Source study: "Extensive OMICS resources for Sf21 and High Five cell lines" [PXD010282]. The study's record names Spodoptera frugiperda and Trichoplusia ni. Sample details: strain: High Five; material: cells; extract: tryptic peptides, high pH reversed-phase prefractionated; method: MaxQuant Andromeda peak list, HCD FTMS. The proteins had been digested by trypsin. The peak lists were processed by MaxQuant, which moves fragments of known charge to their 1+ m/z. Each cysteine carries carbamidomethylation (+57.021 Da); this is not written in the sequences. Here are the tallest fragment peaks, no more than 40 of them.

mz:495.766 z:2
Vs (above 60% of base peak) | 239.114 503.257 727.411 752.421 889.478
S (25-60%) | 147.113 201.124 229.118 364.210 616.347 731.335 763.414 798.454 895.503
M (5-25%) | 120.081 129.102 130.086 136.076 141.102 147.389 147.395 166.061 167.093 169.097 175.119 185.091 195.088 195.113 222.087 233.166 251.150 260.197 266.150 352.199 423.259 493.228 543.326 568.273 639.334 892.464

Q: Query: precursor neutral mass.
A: 989.517 Da, calculated as (m/z − 1.00728) × 2.

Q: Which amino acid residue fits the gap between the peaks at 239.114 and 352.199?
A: Taking the difference yields 113.085, in agreement with leucine or isoleucine (L/I), residue mass 113.084.

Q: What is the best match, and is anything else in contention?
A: THLTDYLK
Reliability: 99%
Alternative assignments: none close

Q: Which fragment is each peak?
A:
y1-H2O 129.10
y1-NH3 130.09
immonium Y 136.08
y1 147.11
b2 239.11
y2 260.20
b3 352.20
y3 423.26
int(LTDY) 493.23
b5 568.27
y5 639.33
b6 731.34
y6 752.42
y7 889.48

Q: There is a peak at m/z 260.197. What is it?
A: m/z 260.197: y2, the last 2 residues (LK), charge 1+.

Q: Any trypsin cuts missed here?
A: Count: 0.